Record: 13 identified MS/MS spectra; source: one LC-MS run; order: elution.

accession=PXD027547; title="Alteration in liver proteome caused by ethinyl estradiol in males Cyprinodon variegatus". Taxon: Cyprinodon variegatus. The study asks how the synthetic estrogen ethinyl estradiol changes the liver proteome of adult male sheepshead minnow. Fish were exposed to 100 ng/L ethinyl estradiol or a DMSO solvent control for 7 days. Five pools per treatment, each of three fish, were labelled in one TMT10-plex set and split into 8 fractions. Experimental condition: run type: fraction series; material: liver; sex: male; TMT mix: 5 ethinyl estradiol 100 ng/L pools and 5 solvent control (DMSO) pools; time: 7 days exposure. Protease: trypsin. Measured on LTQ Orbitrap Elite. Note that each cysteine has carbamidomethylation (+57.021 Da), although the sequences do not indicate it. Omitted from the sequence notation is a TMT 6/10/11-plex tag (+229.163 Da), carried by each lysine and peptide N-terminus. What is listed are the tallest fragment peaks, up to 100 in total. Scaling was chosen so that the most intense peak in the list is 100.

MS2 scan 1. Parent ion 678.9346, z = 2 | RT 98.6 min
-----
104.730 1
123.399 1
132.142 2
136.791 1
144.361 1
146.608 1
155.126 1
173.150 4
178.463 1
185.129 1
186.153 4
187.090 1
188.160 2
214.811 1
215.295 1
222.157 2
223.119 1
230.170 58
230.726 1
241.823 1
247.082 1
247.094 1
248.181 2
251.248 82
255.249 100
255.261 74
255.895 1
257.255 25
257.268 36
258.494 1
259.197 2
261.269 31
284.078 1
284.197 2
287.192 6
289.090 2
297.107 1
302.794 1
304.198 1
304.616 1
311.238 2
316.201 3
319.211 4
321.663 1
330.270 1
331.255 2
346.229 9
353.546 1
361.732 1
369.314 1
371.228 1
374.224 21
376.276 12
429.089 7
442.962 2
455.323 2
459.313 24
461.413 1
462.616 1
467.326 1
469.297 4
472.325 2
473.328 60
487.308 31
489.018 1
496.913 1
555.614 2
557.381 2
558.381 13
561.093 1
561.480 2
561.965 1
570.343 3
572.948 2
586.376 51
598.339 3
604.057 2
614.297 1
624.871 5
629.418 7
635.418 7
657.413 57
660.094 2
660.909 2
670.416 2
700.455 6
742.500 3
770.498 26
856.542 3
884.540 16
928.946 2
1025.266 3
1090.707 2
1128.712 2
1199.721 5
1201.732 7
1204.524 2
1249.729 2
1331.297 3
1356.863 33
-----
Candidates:
- GSLVAINPK: high
Error: +0.3 ppm
Explained intensity: 48%
Bonds covered: 8 of 8
Observed mass: 1355.855 Da
Order not fixed by the main ion series: none
Annotation: 230.17 intact tag, 259.20 a1, 284.20 int(LVA), 287.19 b1, 346.23 a2, 371.23 int(SLVA), 374.22 b2, 376.28 y1, 459.31 a3, 469.30 b3-H2O, 473.33 y2, 487.31 b3, 558.38 a4, 570.34 y3-NH3, 586.38 b4, 629.42 a5, 657.41 b5, 670.42 precursor-NH3²⁺, 700.46 y4, 742.50 a6, 770.50 b6, 856.54 a7, 884.54 b7, 1356.86 precursor

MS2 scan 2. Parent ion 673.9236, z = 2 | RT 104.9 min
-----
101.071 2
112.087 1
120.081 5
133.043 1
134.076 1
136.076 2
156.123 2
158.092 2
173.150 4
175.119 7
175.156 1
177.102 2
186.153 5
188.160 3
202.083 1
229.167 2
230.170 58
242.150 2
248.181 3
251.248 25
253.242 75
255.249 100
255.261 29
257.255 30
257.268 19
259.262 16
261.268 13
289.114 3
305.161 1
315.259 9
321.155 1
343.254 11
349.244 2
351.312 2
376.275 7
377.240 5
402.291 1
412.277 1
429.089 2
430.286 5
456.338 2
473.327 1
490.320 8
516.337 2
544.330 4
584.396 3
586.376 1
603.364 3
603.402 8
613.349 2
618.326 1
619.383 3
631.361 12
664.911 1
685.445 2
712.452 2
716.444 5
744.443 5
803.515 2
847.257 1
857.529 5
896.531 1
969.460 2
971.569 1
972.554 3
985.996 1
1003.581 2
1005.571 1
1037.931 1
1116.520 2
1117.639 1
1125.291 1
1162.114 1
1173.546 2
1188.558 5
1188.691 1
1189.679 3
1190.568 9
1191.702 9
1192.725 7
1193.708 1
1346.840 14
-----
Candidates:
- LSNSILNK: fairly high
Error: -0.6 ppm
Explained intensity: 27%
Bonds covered: 7 of 7
Protein: Si:ch211-93g23.2 (A0A3Q2GIB9)
Observed mass: 1345.833 Da
Order not fixed by the main ion series: none
Annotation: 230.17 intact tag, 315.26 a1, 343.25 b1, 376.28 y1, 402.29 a2, 412.28 b2-H2O, 430.29 b2, 490.32 y2, 516.34 a3, 544.33 b3, 586.38 y3-NH3, 603.36 a4, 603.40 y3, 613.35 b4-H2O, 631.36 b4, 664.91 precursor-H2O²⁺, 744.44 b5, 803.52 y5, 857.53 b6, 971.57 b7, 1346.84 precursor

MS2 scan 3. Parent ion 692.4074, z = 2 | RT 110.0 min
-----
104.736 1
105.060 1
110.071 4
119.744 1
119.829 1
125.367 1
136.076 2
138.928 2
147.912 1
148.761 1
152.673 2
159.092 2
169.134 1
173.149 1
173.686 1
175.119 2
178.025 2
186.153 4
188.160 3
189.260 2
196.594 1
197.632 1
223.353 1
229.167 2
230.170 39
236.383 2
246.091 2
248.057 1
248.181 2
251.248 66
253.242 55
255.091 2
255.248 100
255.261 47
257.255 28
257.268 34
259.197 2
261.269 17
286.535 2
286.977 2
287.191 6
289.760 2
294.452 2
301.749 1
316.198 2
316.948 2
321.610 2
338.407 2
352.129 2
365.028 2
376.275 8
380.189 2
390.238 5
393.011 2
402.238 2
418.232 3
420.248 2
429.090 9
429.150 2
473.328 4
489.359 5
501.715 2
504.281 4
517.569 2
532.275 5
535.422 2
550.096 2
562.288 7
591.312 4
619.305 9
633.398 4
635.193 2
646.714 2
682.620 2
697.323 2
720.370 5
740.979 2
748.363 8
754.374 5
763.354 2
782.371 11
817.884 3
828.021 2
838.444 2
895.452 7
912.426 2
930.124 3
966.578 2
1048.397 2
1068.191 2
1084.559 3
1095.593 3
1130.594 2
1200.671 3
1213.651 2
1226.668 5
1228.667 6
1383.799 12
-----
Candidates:
- GMNSYLLK: fairly high
Error: +0.4 ppm
Explained intensity: 20%
Bonds covered: 7 of 7
Protein: Aminopeptidase (A0A3Q2E5U5)
Observed mass: 1382.800 Da
Order not fixed by the main ion series: none
Annotation: 136.08 Y immonium, 230.17 intact tag, 259.20 a1, 287.19 b1, 376.28 y1, 390.24 a2, 418.23 b2, 489.36 y2, 504.28 a3, 532.28 b3, 591.31 a4, 619.31 b4, 754.37 a5, 782.37 b5, 895.45 b6, 966.58 y6, 1383.80 precursor

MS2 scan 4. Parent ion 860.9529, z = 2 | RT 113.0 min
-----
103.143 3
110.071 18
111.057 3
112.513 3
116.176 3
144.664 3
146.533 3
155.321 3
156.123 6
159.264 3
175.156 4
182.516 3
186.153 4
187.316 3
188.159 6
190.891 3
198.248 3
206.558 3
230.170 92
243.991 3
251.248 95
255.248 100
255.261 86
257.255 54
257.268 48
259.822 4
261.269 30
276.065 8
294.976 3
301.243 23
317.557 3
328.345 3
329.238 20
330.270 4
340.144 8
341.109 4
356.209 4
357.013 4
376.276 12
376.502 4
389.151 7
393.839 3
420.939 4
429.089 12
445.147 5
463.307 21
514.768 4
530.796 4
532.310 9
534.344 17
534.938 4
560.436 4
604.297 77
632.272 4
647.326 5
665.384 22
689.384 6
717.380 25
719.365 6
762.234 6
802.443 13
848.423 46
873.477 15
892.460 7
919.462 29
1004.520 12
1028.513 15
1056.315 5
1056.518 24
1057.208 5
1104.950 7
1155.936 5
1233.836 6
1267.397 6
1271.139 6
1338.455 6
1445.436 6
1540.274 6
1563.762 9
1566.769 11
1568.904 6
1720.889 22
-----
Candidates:
- VCDLMAHMASK: high
Error: +2.1 ppm
Explained intensity: 42%
Bonds covered: 9 of 10
Protein: Glyceraldehyde-3-phosphate dehydrogenase (A0A3Q2G876)
Observed mass: 1719.891 Da
Order not fixed by the main ion series: C2-D3
Annotation: 110.07 H immonium, 230.17 intact tag, 301.24 a1, 329.24 b1, 340.14 int(MAH), 376.28 y1, 389.15 int(CDL), 463.31 y2, 534.34 y3, 604.30 b3, 665.38 y4, 689.38 a4, 717.38 b4, 802.44 y5, 848.42 b5, 873.48 y6, 919.46 b6, 1004.52 y7, 1056.52 b7, 1720.89 precursor

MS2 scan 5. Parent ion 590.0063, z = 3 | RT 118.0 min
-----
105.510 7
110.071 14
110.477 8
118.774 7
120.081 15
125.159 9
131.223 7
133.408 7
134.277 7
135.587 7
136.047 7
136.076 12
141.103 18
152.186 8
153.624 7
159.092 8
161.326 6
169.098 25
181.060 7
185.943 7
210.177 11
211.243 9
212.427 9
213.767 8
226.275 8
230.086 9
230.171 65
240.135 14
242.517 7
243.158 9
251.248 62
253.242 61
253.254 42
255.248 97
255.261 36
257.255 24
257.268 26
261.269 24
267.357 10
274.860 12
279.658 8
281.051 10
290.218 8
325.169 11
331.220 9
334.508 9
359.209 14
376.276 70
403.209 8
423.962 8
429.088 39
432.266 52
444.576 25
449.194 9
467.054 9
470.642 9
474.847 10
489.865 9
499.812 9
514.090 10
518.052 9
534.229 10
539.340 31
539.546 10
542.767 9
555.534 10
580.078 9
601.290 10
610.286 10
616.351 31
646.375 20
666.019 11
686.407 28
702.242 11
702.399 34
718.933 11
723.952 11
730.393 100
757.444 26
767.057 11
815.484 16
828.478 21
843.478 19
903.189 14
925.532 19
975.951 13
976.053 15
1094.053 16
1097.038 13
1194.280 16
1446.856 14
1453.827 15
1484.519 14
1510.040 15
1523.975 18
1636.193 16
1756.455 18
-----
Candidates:
- TTPSNLPAAFYK: high
Error: -0.1 ppm
Explained intensity: 32%
Bonds covered: 10 of 11
Observed mass: 1766.997 Da
Order not fixed by the main ion series: P3-S4
Annotation: 120.08 F immonium, 136.08 Y immonium, 230.17 intact tag, 240.14 int(PAA), 331.22 b1, 376.28 y1, 432.27 b2, 539.34 y2, 616.35 b4, 686.41 y3, 702.40 a5, 730.39 b5, 757.44 y4, 815.48 a6, 828.48 y5, 843.48 b6, 925.53 y6

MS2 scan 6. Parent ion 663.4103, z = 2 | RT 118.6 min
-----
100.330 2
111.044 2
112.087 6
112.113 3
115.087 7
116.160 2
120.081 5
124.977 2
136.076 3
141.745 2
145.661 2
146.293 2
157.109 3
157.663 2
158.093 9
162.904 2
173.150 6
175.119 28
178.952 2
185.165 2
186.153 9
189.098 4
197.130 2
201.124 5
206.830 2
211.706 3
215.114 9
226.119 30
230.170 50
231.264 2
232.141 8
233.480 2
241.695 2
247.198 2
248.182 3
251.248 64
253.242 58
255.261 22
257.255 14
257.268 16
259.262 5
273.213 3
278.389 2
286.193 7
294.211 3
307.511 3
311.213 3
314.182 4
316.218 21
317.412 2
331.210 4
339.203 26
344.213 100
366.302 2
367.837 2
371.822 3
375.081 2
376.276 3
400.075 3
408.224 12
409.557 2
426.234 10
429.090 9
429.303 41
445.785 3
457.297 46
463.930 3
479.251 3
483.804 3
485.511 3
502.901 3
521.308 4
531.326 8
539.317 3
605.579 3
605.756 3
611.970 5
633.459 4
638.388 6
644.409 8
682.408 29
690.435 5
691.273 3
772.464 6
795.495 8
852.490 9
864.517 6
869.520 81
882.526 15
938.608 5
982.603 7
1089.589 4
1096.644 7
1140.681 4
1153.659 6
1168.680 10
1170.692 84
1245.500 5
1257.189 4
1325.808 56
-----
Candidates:
- NIPQLSLVGR: high
Error: +2.3 ppm
Explained intensity: 54%
Bonds covered: 9 of 9
Protein: Apolipoprotein Bb, tandem duplicate 2 (A0A3Q2C8H7)
Observed mass: 1324.806 Da
Order not fixed by the main ion series: none
Annotation: 112.09 R-NH3 immonium, 157.11 y1-H2O, 158.09 y1-NH3, 175.12 y1, 215.11 y2-NH3, 230.17 intact tag, 232.14 y2, 314.18 y3-NH3, 316.22 a1, 331.21 y3, 339.20 int(IPQ), 344.21 b1, 426.23 int(PQLS), 429.30 a2, 457.30 b2, 531.33 y5, 539.32 int(PQLSL), 638.39 int(PQLSLV), 644.41 y6, 682.41 b4, 772.46 y7, 795.50 b5, 852.49 y8-NH3, 864.52 b6-H2O, 869.52 y8, 882.53 b6, 982.60 y9, 1325.81 precursor

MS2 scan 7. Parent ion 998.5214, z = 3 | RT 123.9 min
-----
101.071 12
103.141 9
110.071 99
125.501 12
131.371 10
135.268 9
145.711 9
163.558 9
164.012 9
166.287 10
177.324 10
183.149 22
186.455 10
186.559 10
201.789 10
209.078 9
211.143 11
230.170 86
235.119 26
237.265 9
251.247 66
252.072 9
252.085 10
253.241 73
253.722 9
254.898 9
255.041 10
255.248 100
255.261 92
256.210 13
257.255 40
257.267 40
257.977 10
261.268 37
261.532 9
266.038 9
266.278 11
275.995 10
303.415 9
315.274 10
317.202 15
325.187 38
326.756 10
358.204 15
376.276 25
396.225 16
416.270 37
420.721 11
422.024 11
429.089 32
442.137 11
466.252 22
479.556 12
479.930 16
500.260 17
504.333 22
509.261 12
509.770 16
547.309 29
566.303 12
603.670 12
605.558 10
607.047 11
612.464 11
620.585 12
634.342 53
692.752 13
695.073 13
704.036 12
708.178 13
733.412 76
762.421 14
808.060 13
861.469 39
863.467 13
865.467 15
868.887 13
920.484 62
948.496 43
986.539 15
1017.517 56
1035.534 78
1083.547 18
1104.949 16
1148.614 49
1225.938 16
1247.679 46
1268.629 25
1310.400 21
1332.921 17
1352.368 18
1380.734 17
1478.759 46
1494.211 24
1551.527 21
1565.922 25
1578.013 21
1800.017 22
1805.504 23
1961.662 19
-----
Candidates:
- SVMSVQSSLVMHPINAYGTEEQK: high
Error: +0.7 ppm
Explained intensity: 42%
Bonds covered: 18 of 22
Protein: Glutaryl-CoA dehydrogenase, mitochondrial (A0A3Q2DWH7)
Observed mass: 2992.542 Da
Order not fixed by the main ion series: M11-H12, P13-I14, N15-A16
Annotation: 101.07 Q immonium, 110.07 H immonium, 230.17 intact tag, 317.20 b1, 325.19 int(PIN), 376.28 y1, 396.23 int(PINA), 416.27 b2, 504.33 y2, 547.31 b3, 634.34 b4, 733.41 b5, 762.42 y4, 861.47 b6, 863.47 y5, 920.48 y6, 948.50 b7, 1017.52 b8-H2O, 1035.53 b8, 1083.55 y7, 1148.61 b9, 1247.68 b10, 1268.63 y9, 1478.76 y11

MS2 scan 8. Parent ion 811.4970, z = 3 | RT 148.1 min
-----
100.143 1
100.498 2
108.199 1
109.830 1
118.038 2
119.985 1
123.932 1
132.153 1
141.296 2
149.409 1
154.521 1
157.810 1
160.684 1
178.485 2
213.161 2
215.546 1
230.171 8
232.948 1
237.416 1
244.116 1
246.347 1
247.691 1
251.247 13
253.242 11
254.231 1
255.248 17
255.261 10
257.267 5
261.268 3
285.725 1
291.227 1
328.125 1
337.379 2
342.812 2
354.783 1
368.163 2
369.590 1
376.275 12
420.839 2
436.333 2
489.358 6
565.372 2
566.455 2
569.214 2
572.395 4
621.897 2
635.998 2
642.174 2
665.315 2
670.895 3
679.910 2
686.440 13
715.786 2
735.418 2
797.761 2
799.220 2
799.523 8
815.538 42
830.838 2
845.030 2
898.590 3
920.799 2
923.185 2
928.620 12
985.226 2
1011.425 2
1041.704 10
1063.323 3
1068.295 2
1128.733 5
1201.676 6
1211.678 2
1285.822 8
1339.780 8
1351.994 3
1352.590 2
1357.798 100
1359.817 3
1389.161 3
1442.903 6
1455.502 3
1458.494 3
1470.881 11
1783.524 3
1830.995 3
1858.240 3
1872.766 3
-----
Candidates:
- KLDILSNDLVINM[Oxidation]IK: fairly high
- KLDILSNDLVINM[Oxidation]LK: very low
Error: -0.0 ppm
Explained intensity: 58%
Bonds covered: 9 of 14
Observed mass: 2431.469 Da
Order not fixed by the main ion series: K1-D3, V10-M13
Annotation for the first candidate: 213.16 int(LV), 230.17 intact tag, 376.28 y1, 489.36 y2, 572.40 y3-CH4SO, 621.90 b7²⁺, 670.90 b8-NH3²⁺, 686.44 y4-CH4SO, 799.52 y5-CH4SO, 815.54 b3, 898.59 y6-CH4SO, 928.62 b4, 1041.70 b5, 1128.73 b6, 1339.78 b8-H2O, 1357.80 b8, 1442.90 a9, 1470.88 b9

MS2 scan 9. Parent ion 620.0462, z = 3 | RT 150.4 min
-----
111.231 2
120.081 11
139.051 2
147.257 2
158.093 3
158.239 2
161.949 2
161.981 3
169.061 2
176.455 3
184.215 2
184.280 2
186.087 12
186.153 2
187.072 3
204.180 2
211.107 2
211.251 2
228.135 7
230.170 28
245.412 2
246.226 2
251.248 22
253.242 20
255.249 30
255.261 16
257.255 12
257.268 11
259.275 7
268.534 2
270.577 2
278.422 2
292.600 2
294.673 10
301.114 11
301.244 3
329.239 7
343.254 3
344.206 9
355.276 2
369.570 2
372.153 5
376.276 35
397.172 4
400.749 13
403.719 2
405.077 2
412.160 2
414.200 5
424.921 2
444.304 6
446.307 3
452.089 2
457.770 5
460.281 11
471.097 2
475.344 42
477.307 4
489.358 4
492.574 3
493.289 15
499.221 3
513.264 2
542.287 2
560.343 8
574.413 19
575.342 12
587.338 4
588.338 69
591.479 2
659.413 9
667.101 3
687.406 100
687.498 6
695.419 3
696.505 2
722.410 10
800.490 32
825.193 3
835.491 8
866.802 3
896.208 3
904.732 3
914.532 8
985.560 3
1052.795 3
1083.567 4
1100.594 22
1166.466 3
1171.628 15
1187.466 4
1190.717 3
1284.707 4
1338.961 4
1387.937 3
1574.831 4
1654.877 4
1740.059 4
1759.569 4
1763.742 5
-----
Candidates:
- VMQVINADALVVK: high
Error: +0.2 ppm
Explained intensity: 55%
Bonds covered: 11 of 12
Observed mass: 1857.117 Da
Order not fixed by the main ion series: A7-D8
Annotation: 158.09 int(NA-CO), 186.09 int(NA), 187.07 int(AD), 228.14 int(QV), 230.17 intact tag, 301.11 int(NAD), 301.24 a1, 329.24 b1, 372.15 int(NADA), 376.28 y1, 414.20 int(INAD), 460.28 b2, 475.34 y2, 560.34 a3, 574.41 y3, 588.34 b3, 659.41 a4, 687.41 b4, 687.50 y4, 800.49 b5, 914.53 b6, 1083.57 b8-NH3, 1100.59 b8, 1171.63 b9, 1284.71 b10

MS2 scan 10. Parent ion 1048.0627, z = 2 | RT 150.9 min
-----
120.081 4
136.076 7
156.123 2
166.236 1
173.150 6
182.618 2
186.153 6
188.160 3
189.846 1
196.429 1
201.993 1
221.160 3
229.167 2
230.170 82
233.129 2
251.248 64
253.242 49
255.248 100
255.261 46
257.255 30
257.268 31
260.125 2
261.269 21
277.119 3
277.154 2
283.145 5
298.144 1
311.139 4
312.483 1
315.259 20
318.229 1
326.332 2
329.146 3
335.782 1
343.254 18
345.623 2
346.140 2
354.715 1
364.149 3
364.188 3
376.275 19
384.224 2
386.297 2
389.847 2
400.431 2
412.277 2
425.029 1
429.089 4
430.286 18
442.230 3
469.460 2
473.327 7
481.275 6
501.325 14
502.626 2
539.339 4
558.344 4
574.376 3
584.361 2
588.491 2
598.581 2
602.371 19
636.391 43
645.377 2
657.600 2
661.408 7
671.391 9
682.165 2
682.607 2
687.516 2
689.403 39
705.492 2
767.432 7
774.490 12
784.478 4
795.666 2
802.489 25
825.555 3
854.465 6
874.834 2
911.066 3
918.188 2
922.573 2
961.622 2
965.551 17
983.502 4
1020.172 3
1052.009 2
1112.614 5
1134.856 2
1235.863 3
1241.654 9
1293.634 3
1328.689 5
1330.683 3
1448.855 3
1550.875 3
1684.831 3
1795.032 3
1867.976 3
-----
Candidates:
- ISATSIYFESMPYK: high
Error: -0.2 ppm
Explained intensity: 47%
Bonds covered: 13 of 13
Observed mass: 2094.111 Da
Order not fixed by the main ion series: none
Annotation: 120.08 F immonium, 136.08 Y immonium, 230.17 intact tag, 260.13 int(SAT), 315.26 a1, 343.25 b1, 346.14 int(FES-H2O), 364.15 int(FES), 364.19 int(SIY), 376.28 y1, 412.28 b2-H2O, 430.29 b2, 473.33 a3, 501.33 b3, 539.34 y2, 574.38 a4, 584.36 b4-H2O, 602.37 b4, 636.39 y3, 661.41 a5, 671.39 b5-H2O, 689.40 b5, 767.43 y4, 774.49 a6, 784.48 b6-H2O, 802.49 b6, 854.47 y5, 965.55 b7, 983.50 y6, 1112.61 b8, 1241.65 b9, 1293.63 y8, 1328.69 b10

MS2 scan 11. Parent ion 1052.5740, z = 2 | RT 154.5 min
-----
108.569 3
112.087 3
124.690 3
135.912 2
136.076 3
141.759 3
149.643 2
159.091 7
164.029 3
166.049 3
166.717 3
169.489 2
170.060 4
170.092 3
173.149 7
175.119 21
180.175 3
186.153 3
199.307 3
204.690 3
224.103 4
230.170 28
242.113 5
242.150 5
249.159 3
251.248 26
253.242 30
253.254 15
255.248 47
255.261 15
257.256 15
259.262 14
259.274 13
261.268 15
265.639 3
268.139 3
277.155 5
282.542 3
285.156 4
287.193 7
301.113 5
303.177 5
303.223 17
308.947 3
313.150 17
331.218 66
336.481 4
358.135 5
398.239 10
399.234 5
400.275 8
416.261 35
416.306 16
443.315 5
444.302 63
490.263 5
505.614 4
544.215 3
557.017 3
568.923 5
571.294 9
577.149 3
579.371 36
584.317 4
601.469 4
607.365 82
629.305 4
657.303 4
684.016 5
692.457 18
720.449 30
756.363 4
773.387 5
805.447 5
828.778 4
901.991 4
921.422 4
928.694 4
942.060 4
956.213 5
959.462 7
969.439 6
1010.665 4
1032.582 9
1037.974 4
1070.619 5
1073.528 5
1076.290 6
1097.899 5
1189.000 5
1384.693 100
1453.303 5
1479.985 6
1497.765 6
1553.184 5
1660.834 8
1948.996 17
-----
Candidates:
- TLYIPSGALWGGQDIQR: high
Error: +0.9 ppm
Explained intensity: 58%
Bonds covered: 10 of 16
Protein: Aspartate dehydrogenase domain-containing protein (A0A3Q2CI61)
Observed mass: 2103.133 Da
Order not fixed by the main ion series: P5-A8, G11-D14
Annotation: 112.09 R-NH3 immonium, 136.08 Y immonium, 159.09 W immonium, 175.12 y1, 224.10 int(PSG-H2O), 230.17 intact tag, 242.11 int(PSG), 242.15 int(IQ), 249.16 int(LY-CO), 277.16 int(LY), 301.11 int(GQD), 303.18 y2, 303.22 a1, 313.15 int(PSGA), 331.22 b1, 358.14 int(GGQD), 399.23 y3-NH3, 416.26 y3, 416.31 a2, 444.30 b2, 579.37 a3, 607.37 b3, 692.46 a4, 720.45 b4, 756.36 y7-NH3, 773.39 y7, 959.46 y8, 1032.58 b8, 1384.69 y13, 1497.77 y14, 1660.83 y15

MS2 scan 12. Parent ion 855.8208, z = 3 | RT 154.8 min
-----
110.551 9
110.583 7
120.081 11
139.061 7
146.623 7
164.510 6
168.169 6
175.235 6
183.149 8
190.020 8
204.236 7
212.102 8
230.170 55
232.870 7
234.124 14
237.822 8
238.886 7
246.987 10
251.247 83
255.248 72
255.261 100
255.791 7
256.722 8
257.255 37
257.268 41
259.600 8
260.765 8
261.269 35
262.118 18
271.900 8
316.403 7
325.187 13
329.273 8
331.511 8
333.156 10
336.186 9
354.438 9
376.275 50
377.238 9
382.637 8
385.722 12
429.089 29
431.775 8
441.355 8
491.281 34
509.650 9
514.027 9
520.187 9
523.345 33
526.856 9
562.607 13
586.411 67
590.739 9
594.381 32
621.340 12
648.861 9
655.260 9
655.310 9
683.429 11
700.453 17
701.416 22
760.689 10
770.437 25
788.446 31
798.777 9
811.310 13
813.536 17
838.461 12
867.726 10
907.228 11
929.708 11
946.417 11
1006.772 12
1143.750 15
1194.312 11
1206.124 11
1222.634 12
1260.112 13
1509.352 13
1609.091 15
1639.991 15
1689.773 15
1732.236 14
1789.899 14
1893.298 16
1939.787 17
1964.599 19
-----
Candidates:
- FNPLSPINENNPSVINPIK: fairly high
Error: +1.5 ppm
Explained intensity: 23%
Bonds covered: 8 of 18
Protein: NADH-ubiquinone oxidoreductase chain 5 (ND5, A0A0N9LNW0)
Observed mass: 2564.441 Da
Order not fixed by the main ion series: P3-L4, P6-V14, P17-I18
Annotation: 120.08 F immonium, 230.17 intact tag, 376.28 y1, 377.24 b1, 491.28 b2, 586.41 y3, 683.43 y4-NH3, 700.45 y4, 701.42 b4, 770.44 b5-H2O, 788.45 b5, 813.54 y5

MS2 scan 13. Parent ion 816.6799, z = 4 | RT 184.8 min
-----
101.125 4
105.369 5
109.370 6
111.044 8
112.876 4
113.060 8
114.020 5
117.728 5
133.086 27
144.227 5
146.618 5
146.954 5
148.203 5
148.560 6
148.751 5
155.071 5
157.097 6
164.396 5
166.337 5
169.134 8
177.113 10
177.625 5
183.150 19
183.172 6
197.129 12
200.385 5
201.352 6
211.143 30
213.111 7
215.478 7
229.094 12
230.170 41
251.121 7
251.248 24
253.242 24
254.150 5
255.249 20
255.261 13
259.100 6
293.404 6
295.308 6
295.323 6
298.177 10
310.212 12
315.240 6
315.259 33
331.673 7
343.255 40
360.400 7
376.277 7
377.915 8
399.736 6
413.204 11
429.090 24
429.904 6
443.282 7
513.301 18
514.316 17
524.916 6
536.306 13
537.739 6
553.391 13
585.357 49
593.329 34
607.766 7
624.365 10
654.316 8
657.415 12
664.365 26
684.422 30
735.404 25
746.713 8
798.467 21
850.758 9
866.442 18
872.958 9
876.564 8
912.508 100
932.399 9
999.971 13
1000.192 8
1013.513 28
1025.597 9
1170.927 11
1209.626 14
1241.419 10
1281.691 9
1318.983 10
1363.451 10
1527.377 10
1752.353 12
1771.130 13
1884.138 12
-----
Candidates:
- NVAAVGGNIMTASPISDLNPVFMAAGCK: high
Error: -0.4 ppm
Explained intensity: 39%
Bonds covered: 15 of 27
Protein: Xanthine dehydrogenase/oxidase (A0A3Q2CXN6)
Observed mass: 3262.690 Da
Order not fixed by the main ion series: N1-V2, M10-N19, P20-V21
Annotation: 229.09 int(GGN), 230.17 intact tag, 298.18 int(SPI), 376.28 y1, 413.20 int(PISD), 443.28 b2, 514.32 b3, 536.31 y2, 585.36 b4, 593.33 y3, 664.37 y4, 684.42 b5, 735.40 y5, 798.47 b7, 866.44 y6, 912.51 b8, 1013.51 y7, 1025.60 b9, 1209.63 y9